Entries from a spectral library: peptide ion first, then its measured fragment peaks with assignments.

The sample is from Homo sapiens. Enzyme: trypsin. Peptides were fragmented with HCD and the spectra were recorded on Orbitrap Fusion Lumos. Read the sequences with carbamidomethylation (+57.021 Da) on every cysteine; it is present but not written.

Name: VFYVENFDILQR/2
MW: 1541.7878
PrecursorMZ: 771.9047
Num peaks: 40
131.12 122
136.08 306 imm Y
155.08 67
174.06 147
175.12 126 y1
187.14 63
191.12 126
215.14 82
219.11 135
219.15 312 a2
235.15 144 int(YV-CO)
243.13 73
245.09 69
247.15 318 b2
263.14 66 int(YV)
283.14 74
290.11 89
304.17 73
332.16 704
367.18 70
370.09 67
403.20 999
410.21 152 b3
416.26 83 y3
522.27 147
529.35 150 y4
609.37 63
637.37 155
644.38 137 y5
702.40 74
791.44 123 y6
894.35 77
905.49 277 y7
1034.53 560 y8
1044.55 87
1055.56 141
1133.60 344 y9
1230.62 91
1296.66 331 y10
1301.65 94
ID confidence: 0.99

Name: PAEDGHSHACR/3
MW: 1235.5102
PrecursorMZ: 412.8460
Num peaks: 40
112.09 107 imm R-NH3
127.09 111
129.10 119
130.09 101
141.10 256 a2
143.12 316
147.11 152
155.08 187
158.09 157 y1-NH3
159.08 97
169.10 106 b2
171.08 142
173.09 109
175.12 819 y1
181.67 140
195.09 118 y3-NH3++
211.11 171
234.94 212
242.15 136
272.13 115 y4++
273.12 125
278.93 663
298.11 92 int(AED-H2O)
303.18 240
316.12 93 int(AED)
325.15 215
335.15 101 y2
362.20 91
369.20 206
374.22 252
384.18 97 y6++
395.21 293
406.19 247 y3
470.20 210 y8++
487.30 203
502.30 999
543.25 244 y4
544.32 196
570.24 133 y10++
630.28 512 y5
ID confidence: 0.99

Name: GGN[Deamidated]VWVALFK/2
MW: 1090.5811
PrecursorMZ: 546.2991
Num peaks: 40
115.05 117 b2
120.08 433 imm F
129.10 214 y1-H2O
136.08 227
141.10 113
147.11 227 y1
159.09 243 imm W
169.10 210
175.12 114
184.06 784
187.11 269
193.10 135
211.05 189
230.08 728 b3
240.14 150
263.14 651
269.15 140
285.16 117
286.16 188
294.18 350 y2
297.15 529
301.15 277 a4
311.17 137
329.15 129 b4
357.19 287 int(WVA)
368.19 249
407.27 194 y3
425.21 247
427.23 162
478.30 396 y4
502.30 164
524.28 154
573.34 227
577.37 459 y5
644.38 227
715.41 180
763.45 999 y6
786.45 184
862.52 111 y7
954.54 185
ID confidence: 0.98